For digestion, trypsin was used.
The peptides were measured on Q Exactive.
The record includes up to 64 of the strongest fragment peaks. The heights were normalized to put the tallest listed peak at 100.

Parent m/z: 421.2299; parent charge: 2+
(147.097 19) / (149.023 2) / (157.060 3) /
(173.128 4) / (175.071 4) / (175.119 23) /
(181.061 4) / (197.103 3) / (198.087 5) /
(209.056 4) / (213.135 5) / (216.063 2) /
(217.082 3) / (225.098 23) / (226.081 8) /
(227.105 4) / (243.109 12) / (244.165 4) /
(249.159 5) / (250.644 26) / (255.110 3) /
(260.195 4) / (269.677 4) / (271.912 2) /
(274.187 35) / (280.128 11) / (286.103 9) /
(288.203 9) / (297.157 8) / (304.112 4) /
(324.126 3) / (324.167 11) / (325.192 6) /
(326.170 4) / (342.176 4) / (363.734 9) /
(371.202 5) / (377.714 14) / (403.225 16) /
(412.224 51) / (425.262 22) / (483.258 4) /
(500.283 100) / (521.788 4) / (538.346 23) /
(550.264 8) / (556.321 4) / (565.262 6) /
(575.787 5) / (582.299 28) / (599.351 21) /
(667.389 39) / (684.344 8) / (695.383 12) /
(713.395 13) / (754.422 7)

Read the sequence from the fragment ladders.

With a charge of 2+, the precursor at m/z 421.2299 amounts to 840.445 Da as a neutral molecule.

Stepping through the y ions from the C-terminus, beginning from water plus a proton (19.018):
y1 175.119: +156.101 = R
y2 274.187: +99.068 = V
y3 403.225: +129.038 = E
y4 500.283: +97.058 = P
y5 599.351: +99.068 = V
y6 713.395: +114.044 = N
Subtracting the last y ion from MH+: 128.06 = Q

b fragments, read from the N-terminus, starting with one proton (1.007):
b2 243.109: +242.102 = a gap, perhaps N + Q
b3 342.176: +99.067 = V

The match is the peptide QNVPEVR. Its calculated mass is 840.445 Da.

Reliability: firm, 99%
Matched peaks:
- y4, 500.283
- parent-H2O(2+), 412.224
- y2, 274.187
- y4(2+), 250.644
- y1, 175.119
- b2-H2O, 225.098
- y5, 599.351
- y3, 403.225
- y6, 713.395
- b2, 243.109
- y6-H2O, 695.383
- b3-H2O, 324.167
- b2-NH3, 226.081
- b5-H2O, 550.264
- b3, 342.176
- y4-NH3, 483.258
- internal VPE, 326.170